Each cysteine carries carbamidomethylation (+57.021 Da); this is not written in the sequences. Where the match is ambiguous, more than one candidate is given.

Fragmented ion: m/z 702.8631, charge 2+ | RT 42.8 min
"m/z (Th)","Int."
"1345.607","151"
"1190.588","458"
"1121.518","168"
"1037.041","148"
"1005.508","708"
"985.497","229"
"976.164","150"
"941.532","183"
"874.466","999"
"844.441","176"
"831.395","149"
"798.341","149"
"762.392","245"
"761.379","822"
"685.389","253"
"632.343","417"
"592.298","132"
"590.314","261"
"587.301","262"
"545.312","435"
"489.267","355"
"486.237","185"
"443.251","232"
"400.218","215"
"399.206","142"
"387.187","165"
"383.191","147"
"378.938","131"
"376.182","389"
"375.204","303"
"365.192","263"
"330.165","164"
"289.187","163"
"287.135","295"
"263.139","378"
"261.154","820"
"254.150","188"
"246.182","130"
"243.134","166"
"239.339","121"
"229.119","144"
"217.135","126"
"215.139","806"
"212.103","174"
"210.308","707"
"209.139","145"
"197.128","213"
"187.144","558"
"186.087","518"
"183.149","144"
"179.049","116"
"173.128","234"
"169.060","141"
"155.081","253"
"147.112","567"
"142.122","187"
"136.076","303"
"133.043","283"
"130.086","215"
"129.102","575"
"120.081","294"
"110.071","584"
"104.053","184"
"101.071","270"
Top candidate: LTGQMLESPAMVK
Confidence: secure
Mods: none | Chemical formula: C60H105N15O19S2 | Calculated mass: 1403.7153 Da | Precursor error: -2.6 ppm | Bond coverage: 8 of 12 | Protein match: Protein LONG AFTER FAR-RED 3-like (LOC116297822, A0A6P8I2F3) | Position in protein: 187-199 | Neutral mass: 1403.712 Da
Peak identities: 147.112: y1; 246.182: y2; 545.312: y5; 632.343: y6; 761.379: y7; 874.466: y8; 1005.508: y9; 1190.588: y11; 215.139: b2; 400.218: b4; 129.102: y1-H2O; 130.086: y1-NH3; 197.128: b2-H2O; 254.150: b3-H2O; 383.191: b4-NH3; 187.144: a2; 287.135: internal TGQ; 330.165: internal LES; 399.206: internal PAMV; 101.071: Imm-Q; 104.053: Imm-M

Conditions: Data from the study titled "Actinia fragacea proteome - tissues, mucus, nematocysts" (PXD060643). The sample comes from Actinia fragacea. Experimental condition: extract: SDT buffer protein extract, trypsin digest. Proteins were cut into peptides with trypsin. Instrument = Q Exactive HF; fragmentation = HCD.